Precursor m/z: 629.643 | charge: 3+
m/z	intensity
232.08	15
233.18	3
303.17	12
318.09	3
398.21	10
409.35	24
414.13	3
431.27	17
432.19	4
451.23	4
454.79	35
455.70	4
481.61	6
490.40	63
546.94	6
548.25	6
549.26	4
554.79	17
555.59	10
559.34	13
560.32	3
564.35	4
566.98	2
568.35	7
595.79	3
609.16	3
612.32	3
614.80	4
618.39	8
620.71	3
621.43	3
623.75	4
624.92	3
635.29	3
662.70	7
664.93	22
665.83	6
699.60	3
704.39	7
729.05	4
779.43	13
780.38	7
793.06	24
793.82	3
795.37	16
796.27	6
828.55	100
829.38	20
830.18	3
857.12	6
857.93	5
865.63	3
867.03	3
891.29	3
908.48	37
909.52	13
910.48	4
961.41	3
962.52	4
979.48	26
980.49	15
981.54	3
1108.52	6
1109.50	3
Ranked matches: not identified

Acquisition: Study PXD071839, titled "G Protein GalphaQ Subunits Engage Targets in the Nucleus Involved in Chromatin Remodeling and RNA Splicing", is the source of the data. In terms of species, the sample is from Homo sapiens. Recorded for this sample: strain: HEK293A; material: cells; extract: streptavidin pulldown of biotinylated proteins; multiplexed conditions: Galphaq(Q209L)-TurboID, Galphaq(wild type)-TurboID, TurboID-CaaX control. The digesting enzyme was trypsin. Spectra were acquired by CID fragmentation; the instrument was Orbitrap Fusion. Fragments were measured at unit resolution, so match them within 0.5 m/z.